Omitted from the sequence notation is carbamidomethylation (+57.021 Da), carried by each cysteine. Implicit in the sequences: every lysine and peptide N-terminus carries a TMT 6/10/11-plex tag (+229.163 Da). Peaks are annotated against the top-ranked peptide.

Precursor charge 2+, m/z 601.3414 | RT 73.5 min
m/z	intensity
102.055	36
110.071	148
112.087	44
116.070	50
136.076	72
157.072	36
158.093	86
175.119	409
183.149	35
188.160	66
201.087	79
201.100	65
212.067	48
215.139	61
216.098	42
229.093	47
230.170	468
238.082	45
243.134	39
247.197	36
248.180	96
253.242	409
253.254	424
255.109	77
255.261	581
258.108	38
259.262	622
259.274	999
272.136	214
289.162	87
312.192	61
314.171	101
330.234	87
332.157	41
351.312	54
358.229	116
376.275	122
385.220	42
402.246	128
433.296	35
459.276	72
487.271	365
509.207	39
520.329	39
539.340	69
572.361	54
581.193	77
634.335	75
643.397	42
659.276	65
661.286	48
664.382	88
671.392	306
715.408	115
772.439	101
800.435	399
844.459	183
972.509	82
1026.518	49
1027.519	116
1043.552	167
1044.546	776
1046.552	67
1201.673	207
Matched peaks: y1+ +R at 175.119 | y2+ +N at 289.162 | y3+ +I at 402.246 | y6+ +IAE at 715.408 | y7+ +E at 844.459 | b1+ +Q at 358.229 | b2+ +E at 487.271 | b4+ +IA at 671.392 | b5+ +E at 800.435 | y1-NH3+ at 158.093 | y2-NH3+ at 272.136 | y3-NH3+ at 385.220 | a1+ at 330.234 | a2+ at 459.276 | a3+ at 572.361 | a4+ at 643.397 | a5+ at 772.439 | parent+ at 1201.673 | EIA internal at 314.171 | E immonium at 102.055 | R-NH3 immonium at 112.087 | cleaved tag at 230.170
Sequence: QEIAEINR
Posterior probability: 99%
Also possible: none
Modifications: only the fixed ones
Elemental formula: C48[13C]4H89N14[15N]O17
Theoretical neutral mass: 1200.6665 Da
Precursor error: +1.4 ppm
Cleavages seen: 6 of 7
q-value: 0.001
Neutral mass: 1200.668 Da
Order taken from the database: I3-A4

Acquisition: The sample originates from Mytilus galloprovincialis. Experimental condition: material: oocytes; multiplexed conditions: seawater control, DMSO 1.5 M, ethylene glycol 1.5 M, each cryoprotectant with flash freezing or monitored slow freezing; fraction: 2. Digested with trypsin. The instrument in this experiment was LTQ Orbitrap Elite.